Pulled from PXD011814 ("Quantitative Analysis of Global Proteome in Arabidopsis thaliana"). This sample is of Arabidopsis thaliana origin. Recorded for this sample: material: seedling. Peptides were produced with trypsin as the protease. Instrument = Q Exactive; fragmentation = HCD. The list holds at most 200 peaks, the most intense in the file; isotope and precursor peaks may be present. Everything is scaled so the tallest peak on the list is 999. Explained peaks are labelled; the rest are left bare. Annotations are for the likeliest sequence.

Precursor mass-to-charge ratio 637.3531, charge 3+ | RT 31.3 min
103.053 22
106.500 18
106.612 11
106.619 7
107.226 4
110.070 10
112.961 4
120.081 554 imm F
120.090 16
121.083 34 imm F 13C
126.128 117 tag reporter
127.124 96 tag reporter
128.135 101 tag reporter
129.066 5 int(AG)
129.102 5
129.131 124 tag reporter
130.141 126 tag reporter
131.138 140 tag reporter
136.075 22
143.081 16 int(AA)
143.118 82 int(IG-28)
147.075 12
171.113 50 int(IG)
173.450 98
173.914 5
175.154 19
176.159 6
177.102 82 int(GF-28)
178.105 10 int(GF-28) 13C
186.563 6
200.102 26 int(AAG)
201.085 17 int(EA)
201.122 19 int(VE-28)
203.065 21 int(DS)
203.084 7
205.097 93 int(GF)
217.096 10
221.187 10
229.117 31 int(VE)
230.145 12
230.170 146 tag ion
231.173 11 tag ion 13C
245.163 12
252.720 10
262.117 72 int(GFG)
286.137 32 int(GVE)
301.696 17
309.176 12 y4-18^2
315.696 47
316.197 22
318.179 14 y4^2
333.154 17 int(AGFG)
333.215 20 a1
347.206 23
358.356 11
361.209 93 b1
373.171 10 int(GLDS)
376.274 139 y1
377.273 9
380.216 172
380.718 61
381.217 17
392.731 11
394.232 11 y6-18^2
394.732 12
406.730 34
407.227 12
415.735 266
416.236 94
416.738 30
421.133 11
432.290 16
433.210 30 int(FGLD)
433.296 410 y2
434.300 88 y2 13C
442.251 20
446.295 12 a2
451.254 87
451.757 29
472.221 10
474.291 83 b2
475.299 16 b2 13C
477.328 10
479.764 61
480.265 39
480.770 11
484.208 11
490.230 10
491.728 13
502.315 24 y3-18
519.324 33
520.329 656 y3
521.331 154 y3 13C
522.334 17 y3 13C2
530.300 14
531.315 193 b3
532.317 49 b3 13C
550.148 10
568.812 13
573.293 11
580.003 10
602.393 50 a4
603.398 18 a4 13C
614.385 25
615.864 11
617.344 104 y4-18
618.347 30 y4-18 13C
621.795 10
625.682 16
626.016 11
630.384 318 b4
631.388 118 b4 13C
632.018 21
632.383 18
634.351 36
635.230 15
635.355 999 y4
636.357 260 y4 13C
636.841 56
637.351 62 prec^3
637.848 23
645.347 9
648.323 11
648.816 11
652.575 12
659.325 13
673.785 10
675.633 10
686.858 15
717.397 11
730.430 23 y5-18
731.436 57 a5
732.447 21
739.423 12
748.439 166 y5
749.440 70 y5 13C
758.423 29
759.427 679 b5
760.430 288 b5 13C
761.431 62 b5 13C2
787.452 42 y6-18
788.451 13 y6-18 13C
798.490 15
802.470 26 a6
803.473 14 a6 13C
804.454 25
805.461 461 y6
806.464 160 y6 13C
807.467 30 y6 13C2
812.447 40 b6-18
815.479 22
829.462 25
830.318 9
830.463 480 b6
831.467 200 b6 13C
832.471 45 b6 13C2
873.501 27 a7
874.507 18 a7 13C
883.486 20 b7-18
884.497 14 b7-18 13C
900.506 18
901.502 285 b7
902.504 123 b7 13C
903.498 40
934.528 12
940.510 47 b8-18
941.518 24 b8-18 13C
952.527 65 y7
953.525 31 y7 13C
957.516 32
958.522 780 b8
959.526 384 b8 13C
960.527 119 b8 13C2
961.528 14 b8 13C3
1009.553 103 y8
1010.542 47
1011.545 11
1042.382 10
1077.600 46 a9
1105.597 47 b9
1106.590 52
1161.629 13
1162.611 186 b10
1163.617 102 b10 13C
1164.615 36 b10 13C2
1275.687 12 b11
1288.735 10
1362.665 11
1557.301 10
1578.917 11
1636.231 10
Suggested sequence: [TMT6plex]-MIGVEAAGFGLDSGK[TMT6plex] (confidence 99%)
Monoisotopic mass: 1909.0385 Da
Mass error: -0.5 ppm
Matched intensity: 83%
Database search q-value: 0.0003
Precursor neutral mass: 1909.037 Da